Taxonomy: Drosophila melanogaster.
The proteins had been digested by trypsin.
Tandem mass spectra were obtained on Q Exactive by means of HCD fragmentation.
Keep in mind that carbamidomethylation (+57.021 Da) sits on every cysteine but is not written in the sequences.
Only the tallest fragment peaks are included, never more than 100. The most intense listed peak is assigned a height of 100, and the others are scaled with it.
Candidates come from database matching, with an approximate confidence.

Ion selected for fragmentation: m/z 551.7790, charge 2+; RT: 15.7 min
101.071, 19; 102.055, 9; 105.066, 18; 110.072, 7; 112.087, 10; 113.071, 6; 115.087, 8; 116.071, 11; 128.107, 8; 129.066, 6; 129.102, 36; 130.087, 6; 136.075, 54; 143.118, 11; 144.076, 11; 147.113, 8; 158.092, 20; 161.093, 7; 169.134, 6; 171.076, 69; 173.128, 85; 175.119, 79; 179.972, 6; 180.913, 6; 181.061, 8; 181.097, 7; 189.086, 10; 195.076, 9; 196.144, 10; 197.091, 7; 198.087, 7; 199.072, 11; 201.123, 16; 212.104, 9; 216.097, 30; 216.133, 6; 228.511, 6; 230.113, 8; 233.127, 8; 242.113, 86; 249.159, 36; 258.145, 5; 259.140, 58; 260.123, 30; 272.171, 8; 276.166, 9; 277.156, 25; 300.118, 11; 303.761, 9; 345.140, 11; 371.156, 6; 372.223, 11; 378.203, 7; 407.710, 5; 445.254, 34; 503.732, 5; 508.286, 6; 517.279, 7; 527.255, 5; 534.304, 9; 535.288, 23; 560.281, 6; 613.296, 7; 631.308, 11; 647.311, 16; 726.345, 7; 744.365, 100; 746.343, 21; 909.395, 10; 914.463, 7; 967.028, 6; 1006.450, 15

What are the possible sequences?
TSAVPSDAQAR (near certain)

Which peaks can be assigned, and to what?
175.119,y1+
445.254,y4+
560.281,y5+
647.311,y6+
744.365,y7+
914.463,y9+
189.086,b2+
260.123,b3+
158.092,y1-NH3+
726.345,y7-H2O+
171.076,b2-H2O+
242.113,b3-H2O+
161.093,a2+
258.145,internal SAV
300.118,internal PSD
371.156,internal PSDA
101.071,Q immonium
112.087,R-NH3 immonium